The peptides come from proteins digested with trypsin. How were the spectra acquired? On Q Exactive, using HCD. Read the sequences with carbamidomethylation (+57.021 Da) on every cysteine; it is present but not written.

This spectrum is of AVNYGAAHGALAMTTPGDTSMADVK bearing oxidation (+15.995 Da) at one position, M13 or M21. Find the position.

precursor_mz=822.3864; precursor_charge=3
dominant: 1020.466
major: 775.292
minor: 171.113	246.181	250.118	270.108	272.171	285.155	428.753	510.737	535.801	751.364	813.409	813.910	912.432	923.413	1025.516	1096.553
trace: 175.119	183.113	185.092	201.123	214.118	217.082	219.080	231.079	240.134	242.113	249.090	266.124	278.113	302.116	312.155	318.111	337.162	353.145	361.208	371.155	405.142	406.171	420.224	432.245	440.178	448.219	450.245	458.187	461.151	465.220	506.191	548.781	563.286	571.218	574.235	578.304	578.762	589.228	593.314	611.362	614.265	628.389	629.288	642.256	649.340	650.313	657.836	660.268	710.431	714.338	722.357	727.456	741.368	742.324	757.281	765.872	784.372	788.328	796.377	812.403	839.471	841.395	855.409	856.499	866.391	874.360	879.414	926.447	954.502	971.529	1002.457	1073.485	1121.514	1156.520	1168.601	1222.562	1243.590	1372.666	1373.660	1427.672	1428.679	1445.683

The answer is M13, corresponding to AVNYGAAHGALAM(ox)TTPGDTSMADVK. The ion evidence from y10^2 at 510.737, y9 at 923.413 and y10 at 1020.466 matches a modified M13 and not a modification on M21.

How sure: 0.99
Marked peaks: 1020.47 [y10]; 510.74 [y10^2]; 285.16 [b3]; 246.18 [y2]; 1096.55 [b12]; 912.43 [b10]; 1025.52 [b11]; 171.11 [b2]; 923.41 [y9]; 751.36 [y7]; 250.12 [internal NY-28]; 270.11 [internal PGD]; 231.08 [internal M(ox)T-18]; 432.25 [y4]; 371.16 [internal TPGD]; 1121.51 [y11]; 1222.56 [y12]; 714.34 [b15-18^2]; 866.39 [y8]; 650.31 [y6]; 1002.46 [y10-18]; 784.37 [b8]; 219.08 [internal AM(ox)]; 1243.59 [b13]; 278.11 [internal NY]; 563.29 [y5]; 841.40 [b9]; 361.21 [y3]; 214.12 [internal VN]; 249.09 [internal M(ox)T]; 1428.68 [b15-18 M+1]; 420.22 [a4]; 458.19 [internal PGDTS]; 448.22 [b4]; 405.14 [internal SMAD]; 337.16 [internal GAAH]; 217.08 [internal DT]; 318.11 [internal MAD]; 589.23 [internal PGDTSM]; 1445.68 [b15]; 1427.67 [b15-18]; 406.17 [internal NYGA]; 266.12 [internal AHG]; 548.78 [b12^2]